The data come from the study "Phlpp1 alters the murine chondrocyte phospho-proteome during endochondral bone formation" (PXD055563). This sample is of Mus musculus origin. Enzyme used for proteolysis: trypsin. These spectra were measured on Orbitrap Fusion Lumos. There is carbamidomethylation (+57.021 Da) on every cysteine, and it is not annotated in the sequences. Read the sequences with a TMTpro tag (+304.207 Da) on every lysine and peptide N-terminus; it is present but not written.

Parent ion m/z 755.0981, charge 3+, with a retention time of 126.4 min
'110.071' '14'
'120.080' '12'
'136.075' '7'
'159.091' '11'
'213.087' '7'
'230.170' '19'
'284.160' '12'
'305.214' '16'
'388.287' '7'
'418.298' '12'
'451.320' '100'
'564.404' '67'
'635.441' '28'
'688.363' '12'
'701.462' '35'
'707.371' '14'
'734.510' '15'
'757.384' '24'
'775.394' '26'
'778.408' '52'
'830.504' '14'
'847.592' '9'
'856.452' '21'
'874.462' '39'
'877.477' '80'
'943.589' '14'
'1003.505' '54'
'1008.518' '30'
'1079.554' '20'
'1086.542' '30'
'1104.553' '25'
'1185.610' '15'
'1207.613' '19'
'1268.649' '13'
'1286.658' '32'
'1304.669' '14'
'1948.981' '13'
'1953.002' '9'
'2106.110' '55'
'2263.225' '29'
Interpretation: LCEAVMAQILEHLK - 99%
PTMs: only the fixed ones
Calculated monoisotopic mass: 2262.2725 Da
Bond coverage: 12 of 13
Protein: VPS35 endosomal protein-sorting factor-like (Vps35l, Q8BWQ6)
Taxon: Mus musculus
Residues the ladder does not order: C2-E3
Fragment matches:
'110.071' '14' (imm H)
'120.080' '12' (unknown)
'136.075' '7' (unknown)
'159.091' '11' (unknown)
'213.087' '7' (unknown)
'230.170' '19' (unknown)
'284.160' '12' (unknown)
'305.214' '16' (whole tag)
'388.287' '7' (unknown)
'418.298' '12' (b_1)
'451.320' '100' (y_1)
'564.404' '67' (y_2)
'635.441' '28' (unknown)
'688.363' '12' (unknown)
'701.462' '35' (y_3)
'707.371' '14' (b_3)
'734.510' '15' (unknown)
'757.384' '24' (unknown)
'775.394' '26' (unknown)
'778.408' '52' (b_4)
'830.504' '14' (y_4)
'847.592' '9' (unknown)
'856.452' '21' (unknown)
'874.462' '39' (unknown)
'877.477' '80' (b_5)
'943.589' '14' (y_5)
'1003.505' '54' (unknown)
'1008.518' '30' (b_6)
'1079.554' '20' (b_7)
'1086.542' '30' (unknown)
'1104.553' '25' (unknown)
'1185.610' '15' (unknown)
'1207.613' '19' (b_8)
'1268.649' '13' (unknown)
'1286.658' '32' (unknown)
'1304.669' '14' (unknown)
'1948.981' '13' (unknown)
'1953.002' '9' (unknown)
'2106.110' '55' (unknown)
'2263.225' '29' (unknown)
Further peaks fit a co-eluting peptide: GYYSVETVTLLVALK [z=3] - y_3 at 635.441 | b_3 at 688.363 | y_4 at 734.510 | b_4 at 775.394 | y_5 at 847.592 | b_5 at 874.462 | b_6 at 1003.505 | b_7 at 1104.553 | b_9 at 1304.669